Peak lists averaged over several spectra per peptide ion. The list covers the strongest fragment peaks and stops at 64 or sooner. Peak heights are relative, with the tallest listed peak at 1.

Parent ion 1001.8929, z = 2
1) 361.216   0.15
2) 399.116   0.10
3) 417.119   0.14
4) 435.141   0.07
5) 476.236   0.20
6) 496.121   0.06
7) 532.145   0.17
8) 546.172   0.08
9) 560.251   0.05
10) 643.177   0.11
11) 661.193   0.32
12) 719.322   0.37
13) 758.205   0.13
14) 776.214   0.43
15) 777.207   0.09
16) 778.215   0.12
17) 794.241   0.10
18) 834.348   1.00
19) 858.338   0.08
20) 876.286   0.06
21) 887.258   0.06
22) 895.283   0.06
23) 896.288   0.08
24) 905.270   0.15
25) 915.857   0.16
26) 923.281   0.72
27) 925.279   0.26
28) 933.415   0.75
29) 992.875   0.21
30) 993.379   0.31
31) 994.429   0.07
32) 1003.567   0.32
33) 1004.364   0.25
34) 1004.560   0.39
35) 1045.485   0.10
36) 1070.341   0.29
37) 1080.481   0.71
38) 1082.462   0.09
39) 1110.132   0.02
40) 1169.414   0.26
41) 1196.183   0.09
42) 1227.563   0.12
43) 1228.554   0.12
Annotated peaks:
  361.216 y3
  399.116 b4-H2O
  417.119 b4
  476.236 y4
  532.145 b5
  643.177 b6-H2O
  661.193 b6
  719.322 y6
  758.205 b7-H2O
  776.214 b7
  777.207 b7 isotope
  834.348 y7
  858.338 y14++
  895.283 a8
  905.270 b8-H2O
  915.857 y15++
  923.281 b8
  933.415 y8
  992.875 prec-H2O++
  993.379 prec-NH3++
  1070.341 b9
  1080.481 y9
  1169.414 b10
  1227.563 y10
  1228.554 y10 isotope
Interpretation: GDDEDEDFFVDDQDVSR
Probability correct: 99%
Modifications: none
Elemental formula: C82H115N21O38
Calculated monoisotopic mass: 2001.7712 Da
Share of listed intensity explained: 76%
Backbone bonds with an ion: 12 of 16

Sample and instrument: The biological material was derived from Zea mays. Fragmentation was carried out by CID.